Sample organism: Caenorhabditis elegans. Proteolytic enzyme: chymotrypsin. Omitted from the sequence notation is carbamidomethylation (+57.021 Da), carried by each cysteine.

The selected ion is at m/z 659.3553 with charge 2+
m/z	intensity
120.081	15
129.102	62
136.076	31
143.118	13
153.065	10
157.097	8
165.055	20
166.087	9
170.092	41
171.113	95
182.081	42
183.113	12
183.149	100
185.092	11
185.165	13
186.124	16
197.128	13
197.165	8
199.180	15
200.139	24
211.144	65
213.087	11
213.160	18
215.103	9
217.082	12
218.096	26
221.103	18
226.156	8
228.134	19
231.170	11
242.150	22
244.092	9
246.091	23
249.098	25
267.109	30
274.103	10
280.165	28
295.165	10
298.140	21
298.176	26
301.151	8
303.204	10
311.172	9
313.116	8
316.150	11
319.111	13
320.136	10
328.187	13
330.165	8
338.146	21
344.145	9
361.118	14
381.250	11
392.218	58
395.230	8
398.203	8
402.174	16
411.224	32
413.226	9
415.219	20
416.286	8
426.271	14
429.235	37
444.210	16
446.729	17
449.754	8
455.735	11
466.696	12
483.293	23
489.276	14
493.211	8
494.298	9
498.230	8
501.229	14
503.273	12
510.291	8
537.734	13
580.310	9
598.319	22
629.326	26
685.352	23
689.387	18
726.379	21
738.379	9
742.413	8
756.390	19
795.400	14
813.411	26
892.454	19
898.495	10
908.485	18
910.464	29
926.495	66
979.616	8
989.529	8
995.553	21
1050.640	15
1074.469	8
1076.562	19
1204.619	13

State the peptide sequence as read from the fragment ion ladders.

Precursor record: m/z 659.3553 | charge 2+ | neutral mass 1316.696 Da.

y ladder, starting at 19.018 for water plus a proton, read from the C-terminus:
y1 182.081: +163.063 = Y
y2 295.165: +113.084 = L/I
y3 392.218: +97.053 = P
y(n) 689.387: +297.169 = residues not identified by this step
y(n) 989.529: +300.142 = a mass that would fit H + Y, or N + W
y(n) 1076.562: +87.033 = S
y(n) 1204.619: +128.057 = a mass that would fit Q, or A + G
How far from the last y ion to MH+? 113.08 = L/I

The b ladder begins at 1.007 (a proton) and is read from the N-terminus:
b2 171.113: +170.106 = a mass that would fit A + V, or G + L/I
b3 242.150: +71.037 = A
b5 444.210: +202.060 = a mass that would fit A + M, or D + S
b6 501.229: +57.019 = G
b7 629.326: +128.097 = K
b8 726.379: +97.053 = P
b9 813.411: +87.032 = S
b10 926.495: +113.084 = L/I
From: last b ion; to: whole peptide (MH+ - H2O); difference: 373.20 = residues not identified by this step

b 171.113 plus y 1204.619 differs from the neutral mass plus two protons by 57.02 = G
b 444.210 plus y 989.529 differs from the neutral mass plus two protons by 115.03 = D

Matched to LGASDGKPSLPIY, 1316.698 Da calc. Telling L from I takes more than these masses.

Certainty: very strong
What each peak is: 136.076 -> imm(Y); 143.118 -> a2; 171.113 -> b2; 182.081 -> y1; 242.150 -> b3; 274.103 -> ASD internal; 280.165 -> PSL-H2O internal; 295.165 -> y2; 298.176 -> PSL internal; 301.151 -> DGK internal; 311.172 -> b4-H2O; 392.218 -> y3; 395.230 -> PSLP internal; 398.203 -> b9-H2O^2; 426.271 -> KPSL internal; 444.210 -> b5; 501.229 -> b6; 503.273 -> b11-H2O^2; 629.326 -> b7; 689.387 -> y6; 726.379 -> b8; 795.400 -> b9-H2O; 813.411 -> b9; 898.495 -> a10; 908.485 -> b10-H2O; 926.495 -> b10; 989.529 -> y9; 1076.562 -> y10; 1204.619 -> y12